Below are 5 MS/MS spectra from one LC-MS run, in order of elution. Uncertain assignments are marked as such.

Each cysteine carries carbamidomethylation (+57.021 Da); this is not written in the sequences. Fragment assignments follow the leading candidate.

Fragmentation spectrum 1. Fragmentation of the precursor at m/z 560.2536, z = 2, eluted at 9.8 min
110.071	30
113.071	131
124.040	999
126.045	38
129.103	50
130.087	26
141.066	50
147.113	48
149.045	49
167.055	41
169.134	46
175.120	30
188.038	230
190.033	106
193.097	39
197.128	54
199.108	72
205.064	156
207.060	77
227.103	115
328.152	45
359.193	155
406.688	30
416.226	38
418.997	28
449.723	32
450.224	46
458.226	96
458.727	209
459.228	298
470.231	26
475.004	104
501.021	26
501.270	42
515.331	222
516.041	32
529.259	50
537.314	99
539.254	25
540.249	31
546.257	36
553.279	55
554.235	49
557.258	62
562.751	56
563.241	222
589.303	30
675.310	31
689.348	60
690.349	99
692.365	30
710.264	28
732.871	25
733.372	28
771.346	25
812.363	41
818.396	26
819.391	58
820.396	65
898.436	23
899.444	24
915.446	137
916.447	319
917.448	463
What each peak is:
- 147.113: y(1)
- 359.193: y(3)
- 689.348: y(6)
- 818.396: y(7)
- 915.446: y(8)
- 458.226: y(8)^2
- 205.064: b(2)
- 129.103: y(1)-H2O
- 130.087: y(1)-NH3
- 470.231: y(4)-NH3
- 141.066: b(2)-CH4SO
Assignment: GM[Oxidation]PETTQPDK
Certainty: fairly confident
Alternatives: none in contention
Modified residues: oxidation on M2
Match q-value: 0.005
Order taken from the database: G1-M2, T5-Q7, P8-D9

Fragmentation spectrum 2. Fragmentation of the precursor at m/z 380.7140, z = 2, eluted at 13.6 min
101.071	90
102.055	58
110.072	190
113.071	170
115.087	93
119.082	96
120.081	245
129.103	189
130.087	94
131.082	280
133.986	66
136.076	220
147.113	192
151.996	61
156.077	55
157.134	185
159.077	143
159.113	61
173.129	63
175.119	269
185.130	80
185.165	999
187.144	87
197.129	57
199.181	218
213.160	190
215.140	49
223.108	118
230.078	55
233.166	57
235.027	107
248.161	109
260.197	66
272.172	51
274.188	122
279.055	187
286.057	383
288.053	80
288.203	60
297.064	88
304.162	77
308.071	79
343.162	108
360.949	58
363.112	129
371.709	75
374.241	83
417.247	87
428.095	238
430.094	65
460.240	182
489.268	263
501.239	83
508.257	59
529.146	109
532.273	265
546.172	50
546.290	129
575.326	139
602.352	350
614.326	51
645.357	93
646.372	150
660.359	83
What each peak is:
- 147.113: y(1)
- 260.197: y(2)
- 374.241: y(3)
- 489.268: y(4)
- 602.352: y(5)
- 159.077: b(2)
- 129.103: y(1)-H2O
- 130.087: y(1)-NH3
- 131.082: a(2)
- 371.709: p-H2O^2
Assignment: GTLDNLK
Certainty: fairly confident
Alternatives: none in contention
Modified residues: none
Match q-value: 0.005
Order taken from the database: G1-T2

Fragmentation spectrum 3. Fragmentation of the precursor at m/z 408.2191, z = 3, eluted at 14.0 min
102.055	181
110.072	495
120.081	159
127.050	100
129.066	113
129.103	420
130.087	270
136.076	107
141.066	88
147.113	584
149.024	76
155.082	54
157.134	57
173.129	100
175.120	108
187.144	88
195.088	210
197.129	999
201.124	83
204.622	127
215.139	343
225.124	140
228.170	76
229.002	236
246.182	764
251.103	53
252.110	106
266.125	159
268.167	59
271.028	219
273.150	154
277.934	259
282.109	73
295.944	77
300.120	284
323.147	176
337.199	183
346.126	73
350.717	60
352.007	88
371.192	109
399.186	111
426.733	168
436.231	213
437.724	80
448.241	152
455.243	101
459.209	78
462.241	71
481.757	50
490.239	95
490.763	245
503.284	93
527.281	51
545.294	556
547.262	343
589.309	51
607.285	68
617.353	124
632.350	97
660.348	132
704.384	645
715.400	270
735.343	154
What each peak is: nothing assigned
Assignment: no confident match

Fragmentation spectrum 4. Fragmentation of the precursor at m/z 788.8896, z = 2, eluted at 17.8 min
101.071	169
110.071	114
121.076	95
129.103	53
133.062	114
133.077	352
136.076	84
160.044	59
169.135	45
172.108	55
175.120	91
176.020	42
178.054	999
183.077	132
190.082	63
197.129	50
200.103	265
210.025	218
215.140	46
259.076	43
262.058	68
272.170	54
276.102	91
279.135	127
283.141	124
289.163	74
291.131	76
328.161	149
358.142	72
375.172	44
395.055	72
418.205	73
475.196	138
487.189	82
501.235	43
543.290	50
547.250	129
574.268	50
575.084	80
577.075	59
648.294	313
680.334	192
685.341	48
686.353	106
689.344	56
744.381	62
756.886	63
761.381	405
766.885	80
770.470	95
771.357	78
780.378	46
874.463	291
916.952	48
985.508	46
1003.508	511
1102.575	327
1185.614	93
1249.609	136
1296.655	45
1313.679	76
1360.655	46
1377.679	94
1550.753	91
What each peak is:
- 175.120: y(1)
- 289.163: y(2)
- 418.205: y(3)
- 547.250: y(4)
- 648.294: y(5)
- 761.381: y(6)
- 874.463: y(7)
- 1003.508: y(8)
- 1102.575: y(9)
- 1249.609: y(10)
- 1377.679: y(11)
- 689.344: y(11)^2
- 200.103: b(2)
- 328.161: b(3)
- 475.196: b(4)
- 574.268: b(5)
- 985.508: y(8)-H2O
- 1185.614: y(10)-CH4SO
- 1313.679: y(11)-CH4SO
- 1360.655: y(11)-NH3
- 680.334: y(11)-H2O^2
- 183.077: b(2)-NH3
- 172.108: a(2)
- 756.886: p-CH4SO^2
- 780.378: p-NH3^2
- 197.129: int(LT-H2O)
- 215.140: int(LT)
- 276.102: int(QM[Oxidation])
- 375.172: int(QM[Oxidation]V)
- 101.071: imm Q
Assignment: AQQM[Oxidation]VEILTEENR
Certainty: confident
Alternatives: none in contention
Modified residues: oxidation on M4
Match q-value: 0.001
Order taken from the database: A1-Q2

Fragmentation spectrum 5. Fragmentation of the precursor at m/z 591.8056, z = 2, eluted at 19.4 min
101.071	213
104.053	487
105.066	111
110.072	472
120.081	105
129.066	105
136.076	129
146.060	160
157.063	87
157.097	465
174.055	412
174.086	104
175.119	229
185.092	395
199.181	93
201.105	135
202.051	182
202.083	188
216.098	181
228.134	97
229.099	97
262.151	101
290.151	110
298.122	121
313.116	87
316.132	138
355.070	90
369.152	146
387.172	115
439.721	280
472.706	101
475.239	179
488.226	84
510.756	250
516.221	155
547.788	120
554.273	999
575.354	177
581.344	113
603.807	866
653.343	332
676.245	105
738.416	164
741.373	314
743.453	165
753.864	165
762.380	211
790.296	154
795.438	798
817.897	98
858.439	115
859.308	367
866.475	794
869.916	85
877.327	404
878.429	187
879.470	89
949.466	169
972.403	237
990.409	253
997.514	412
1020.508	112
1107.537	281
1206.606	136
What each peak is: nothing assigned
Assignment: unknown

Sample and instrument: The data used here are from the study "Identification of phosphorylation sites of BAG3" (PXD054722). The sample derives from Homo sapiens. The study asks which BAG3 residues are phosphorylated by CaMKII, a kinase activated during proteasome inhibition. FLAG-tagged BAG3 was co-expressed in HEK293 cells with an empty Myc vector or with CaMKIIβ or CaMKIIδ (D-S) Myc constructs. BAG3 was then immunopurified and its phosphosites were mapped by LC-MS/MS. The sample: strain: HEK293; material: cells; genotype: BAG3-FLAG + CaMKIIδ(D-S)-Myc overexpression; extract: anti-FLAG immunoprecipitate, BAG3 gel band, trypsin digest. Enzyme: trypsin. Instrument: Q Exactive (fragmentation by HCD).